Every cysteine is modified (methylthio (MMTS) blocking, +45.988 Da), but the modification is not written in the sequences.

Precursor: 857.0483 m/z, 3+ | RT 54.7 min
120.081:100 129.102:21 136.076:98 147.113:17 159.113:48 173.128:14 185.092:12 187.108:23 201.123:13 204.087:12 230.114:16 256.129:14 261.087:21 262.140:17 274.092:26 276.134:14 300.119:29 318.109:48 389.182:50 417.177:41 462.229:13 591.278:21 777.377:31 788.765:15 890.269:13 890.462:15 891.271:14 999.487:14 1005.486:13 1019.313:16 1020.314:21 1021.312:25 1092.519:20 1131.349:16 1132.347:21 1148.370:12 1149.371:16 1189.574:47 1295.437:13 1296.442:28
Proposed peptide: SVSLTCM[+15.9949]IN[+0.9840]GFYPSDISVEWEK isolated at M+1 (confidence 90%)
Modified residues: oxidation on M7 and deamidation on N9
Backbone bonds with an ion: 8 of 21
Residues whose order the peaks leave open: S1-V2, S3-Y12, S17-V18, E19-E21
Fragment matches: immonium F 120.081 | y1-H2O 129.102 | immonium Y 136.076 | y1 147.113 | a2 159.113 | internal SL-CO 173.128 | internal PS 185.092 | b2 187.108 | internal SL 201.123 | b3-H2O 256.129 | internal PSD 300.119 | y4 591.278 | y6 777.377 | y7 890.462 | y8 1005.486 | y9 1092.519 | y10 1189.574

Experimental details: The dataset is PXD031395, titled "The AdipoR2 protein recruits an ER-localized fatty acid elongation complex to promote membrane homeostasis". Species in the dataset: Caenorhabditis elegans and Homo sapiens. Sample conditions: strain: HEK293; material: cells; extract: anti-HA immunoprecipitate; method: Q Exactive HF, HCD. Digestion enzyme: trypsin. Dissociation method: HCD.